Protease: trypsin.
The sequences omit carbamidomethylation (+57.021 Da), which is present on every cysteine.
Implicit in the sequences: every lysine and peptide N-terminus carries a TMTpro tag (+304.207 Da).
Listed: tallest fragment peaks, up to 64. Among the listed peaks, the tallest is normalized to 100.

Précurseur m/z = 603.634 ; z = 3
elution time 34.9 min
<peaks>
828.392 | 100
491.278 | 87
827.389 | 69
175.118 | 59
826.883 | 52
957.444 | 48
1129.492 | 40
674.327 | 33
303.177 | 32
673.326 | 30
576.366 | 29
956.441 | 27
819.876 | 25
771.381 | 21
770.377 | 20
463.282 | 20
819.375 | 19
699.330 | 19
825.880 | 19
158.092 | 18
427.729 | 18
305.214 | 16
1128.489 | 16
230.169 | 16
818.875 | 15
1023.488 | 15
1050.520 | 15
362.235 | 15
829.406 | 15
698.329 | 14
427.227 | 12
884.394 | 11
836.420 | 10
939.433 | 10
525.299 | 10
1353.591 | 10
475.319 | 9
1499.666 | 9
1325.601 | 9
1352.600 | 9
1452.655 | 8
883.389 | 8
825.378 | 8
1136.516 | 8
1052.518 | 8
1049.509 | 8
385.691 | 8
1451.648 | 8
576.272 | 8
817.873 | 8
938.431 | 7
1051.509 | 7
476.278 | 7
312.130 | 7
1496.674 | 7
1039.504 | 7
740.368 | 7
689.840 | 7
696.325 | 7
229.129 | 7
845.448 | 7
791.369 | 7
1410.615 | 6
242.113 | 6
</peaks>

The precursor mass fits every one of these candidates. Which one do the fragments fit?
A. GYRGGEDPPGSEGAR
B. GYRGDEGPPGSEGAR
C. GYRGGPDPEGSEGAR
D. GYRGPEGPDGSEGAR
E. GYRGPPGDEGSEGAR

B; GYRGDEGPPGSEGAR. Match counts for b and y ions: 10 for A, 12 for B, 6 for C, 6 for D and 6 for E.

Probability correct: 0.99
Fragment ions: 158.092 (y1-NH3), 175.118 (y1), 229.129 (y2-NH3), 242.113 (int PGS), 303.177 (y3), 305.214 (cleaved tag), 362.235 (b1), 385.691 (y8^2), 427.227 (b5^2), 525.299 (b2), 576.272 (y6), 673.326 (y7), 770.377 (y8), 836.420 (b5-NH3), 938.431 (y10-H2O), 956.441 (y10), 1039.504 (b7), 1128.489 (y12)